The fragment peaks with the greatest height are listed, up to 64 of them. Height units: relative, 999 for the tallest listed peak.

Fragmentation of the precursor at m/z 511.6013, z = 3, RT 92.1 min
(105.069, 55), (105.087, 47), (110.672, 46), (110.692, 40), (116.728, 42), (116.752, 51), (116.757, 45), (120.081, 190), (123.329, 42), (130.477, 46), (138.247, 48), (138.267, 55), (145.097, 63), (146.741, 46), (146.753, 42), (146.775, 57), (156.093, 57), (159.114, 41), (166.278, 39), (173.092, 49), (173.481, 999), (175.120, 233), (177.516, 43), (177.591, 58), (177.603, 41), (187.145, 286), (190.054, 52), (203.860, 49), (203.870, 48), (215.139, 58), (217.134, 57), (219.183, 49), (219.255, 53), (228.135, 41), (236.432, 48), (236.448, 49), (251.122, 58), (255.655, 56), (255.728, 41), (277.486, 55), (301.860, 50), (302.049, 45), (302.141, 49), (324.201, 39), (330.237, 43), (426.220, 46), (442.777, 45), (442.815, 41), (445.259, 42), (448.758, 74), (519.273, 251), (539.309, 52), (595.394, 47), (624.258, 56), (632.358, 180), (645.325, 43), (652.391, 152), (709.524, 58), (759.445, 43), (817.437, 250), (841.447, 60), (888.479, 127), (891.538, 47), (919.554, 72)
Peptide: TLADPFAGQLNMVR
Estimated probability: 90%
Mods: none
Molecular formula: C67H109N19O20S
Theoretical neutral mass: 1531.7817 Da
Precursor mass error: +0.2 ppm
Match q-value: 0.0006
Source protein: Elongation factor G (DVU_0881, Q72DP8)
Stretches of unproven order: T1-L2, A3-F6, G8-Q9, N11-V13
Matched peaks: y1 175.120, y4 519.273, y5 632.358, y7 817.437, y8 888.479, b2 215.139, b6 645.325, a2 187.145, Imm-F 120.081
Probably co-isolated: TALNLTGPILINHR (3+, m/z 511.64): b2 173.092, y3 426.220, y4 539.309, y5 652.391, y8 919.554

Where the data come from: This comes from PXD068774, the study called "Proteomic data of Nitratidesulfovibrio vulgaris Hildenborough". The analysed material came from Nitratidesulfovibrio vulgaris str. Hildenborough. Conditions of this sample: strain: Hildenborough DSM 644; material: whole cell pellet; treatment: no sulfamethoxazole; dose: 0 µM; medium: hydrogen, acetate, sulfate; time: day 31, late stationary phase; extract: tryptic digest of crude extract. Peptides were generated by digestion with trypsin. Recorded with HCD fragmentation (instrument: Orbitrap Fusion).